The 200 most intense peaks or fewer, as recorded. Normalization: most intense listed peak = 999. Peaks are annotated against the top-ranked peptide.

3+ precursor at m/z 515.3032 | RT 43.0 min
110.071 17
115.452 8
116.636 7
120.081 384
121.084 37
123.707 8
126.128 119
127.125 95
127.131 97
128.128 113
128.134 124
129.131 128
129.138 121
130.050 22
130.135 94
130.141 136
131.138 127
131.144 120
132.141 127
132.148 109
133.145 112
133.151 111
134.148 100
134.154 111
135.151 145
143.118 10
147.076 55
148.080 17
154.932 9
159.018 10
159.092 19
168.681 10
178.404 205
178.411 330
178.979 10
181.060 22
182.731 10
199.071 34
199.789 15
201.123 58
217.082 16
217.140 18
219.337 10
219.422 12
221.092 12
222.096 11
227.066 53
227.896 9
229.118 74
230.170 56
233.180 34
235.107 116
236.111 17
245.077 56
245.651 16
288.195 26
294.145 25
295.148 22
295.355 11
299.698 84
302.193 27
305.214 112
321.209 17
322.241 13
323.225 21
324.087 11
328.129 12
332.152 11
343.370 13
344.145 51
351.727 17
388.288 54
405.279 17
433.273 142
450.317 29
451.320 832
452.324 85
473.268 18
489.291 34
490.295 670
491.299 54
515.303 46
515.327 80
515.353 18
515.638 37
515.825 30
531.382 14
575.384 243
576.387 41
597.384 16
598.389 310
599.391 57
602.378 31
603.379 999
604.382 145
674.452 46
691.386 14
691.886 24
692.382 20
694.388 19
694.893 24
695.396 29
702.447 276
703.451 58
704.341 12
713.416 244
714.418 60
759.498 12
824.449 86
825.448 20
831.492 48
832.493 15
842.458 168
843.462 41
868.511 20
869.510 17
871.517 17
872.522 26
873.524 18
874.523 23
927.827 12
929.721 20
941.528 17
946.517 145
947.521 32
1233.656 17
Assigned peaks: immonium F (120.081), immonium F 13C (121.084), reporter ion (126.128), reporter ion (127.125), reporter ion (127.131), reporter ion (128.128), reporter ion (128.134), reporter ion (129.131), reporter ion (129.138), reporter ion (130.135), reporter ion (130.141), reporter ion (131.138), reporter ion (131.144), reporter ion (132.141), reporter ion (132.148), reporter ion (133.145), reporter ion (133.151), reporter ion (134.148), reporter ion (134.154), reporter ion (135.151), internal VE-CO (201.123), internal ED-CO (217.082), internal ED-H2O (227.066), internal VE (229.118), internal ED (245.077), y2^2 (299.698), intact tag (305.214), internal VED (344.145), a1 (405.279), b1 (433.273), y1 (451.320), y1 13C (452.324), b2-NH3 (473.268), b2 (490.295), b2 13C (491.299), precursor^3 (515.303), precursor^3 13C (515.638), a3 (575.384), a3 13C (576.387), y2 (598.389), y2 13C (599.391), b3 (603.379), b3 13C (604.382), a4 (674.452), b4 (702.447), b4 13C (703.451), y3 (713.416), y3 13C (714.418), y4-H2O (824.449), y4-H2O 13C (825.448), b5 (831.492), b5 13C (832.493), y4 (842.458), y4 13C (843.462), y5 (941.528), b6 (946.517), b6 13C (947.521)
Matches:
- (tmtpro)-QGLVEDFK(tmtpro) (confidence 99%)
Formula: C58[13C]14H116N12[15N]4O20 | Intensity explained: 80% | Bonds covered: 7 of 7 | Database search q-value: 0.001 | Protein match: Keratin, type II cytoskeletal 8 (KRT8, P05787) | Cleavage: one end was not made by the enzyme | Residues the ladder does not order: none

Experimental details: Sample from Homo sapiens. The digest was prepared with trypsin. Tandem mass spectra were obtained on Orbitrap Fusion Lumos by means of HCD fragmentation.